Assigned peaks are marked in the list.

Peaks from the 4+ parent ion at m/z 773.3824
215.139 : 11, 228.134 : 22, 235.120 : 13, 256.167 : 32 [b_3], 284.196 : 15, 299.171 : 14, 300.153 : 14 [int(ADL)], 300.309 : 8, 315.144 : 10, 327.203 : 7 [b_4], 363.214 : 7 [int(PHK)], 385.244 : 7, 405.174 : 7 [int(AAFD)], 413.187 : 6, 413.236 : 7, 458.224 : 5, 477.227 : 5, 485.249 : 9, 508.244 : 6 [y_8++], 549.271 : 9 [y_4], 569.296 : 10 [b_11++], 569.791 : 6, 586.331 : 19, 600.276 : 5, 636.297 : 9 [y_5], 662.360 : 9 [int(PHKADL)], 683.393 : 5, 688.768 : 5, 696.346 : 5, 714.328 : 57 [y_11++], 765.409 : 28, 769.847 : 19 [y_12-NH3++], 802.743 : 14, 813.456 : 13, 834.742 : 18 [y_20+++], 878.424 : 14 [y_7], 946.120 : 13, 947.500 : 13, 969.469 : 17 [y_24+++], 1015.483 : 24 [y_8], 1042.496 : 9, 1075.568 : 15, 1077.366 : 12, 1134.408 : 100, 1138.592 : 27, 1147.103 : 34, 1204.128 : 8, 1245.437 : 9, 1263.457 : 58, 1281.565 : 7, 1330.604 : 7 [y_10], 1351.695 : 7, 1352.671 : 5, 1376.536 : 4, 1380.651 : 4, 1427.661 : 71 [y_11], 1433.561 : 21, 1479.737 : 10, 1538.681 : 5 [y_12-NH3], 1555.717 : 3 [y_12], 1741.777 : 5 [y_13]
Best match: ALAAFDPHKADLVWQPWEHLESSWEK
Estimated confidence: near certain
Next best: none found
Molecular formula: C145H204N36O40
Calculated monoisotopic mass: 3089.5036 Da
Explained intensity: 37%
Bonds covered: 13 of 25
Protein match: Mitotic deacetylase associated SANT domain protein (Mideas, E9Q2I4)
Taxon: Mus musculus
Measured neutral mass: 3089.500 Da
Stretches of unproven order: A1-L2, F5-D6, P7-D11, L12-V13, W17-E18, L20-E21, S23-K26

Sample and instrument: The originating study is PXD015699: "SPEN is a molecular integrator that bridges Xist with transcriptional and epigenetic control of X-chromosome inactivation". organism=Mus musculus. Proteolysis: trypsin. MS instrument: Q Exactive HF-X | fragmentation: HCD.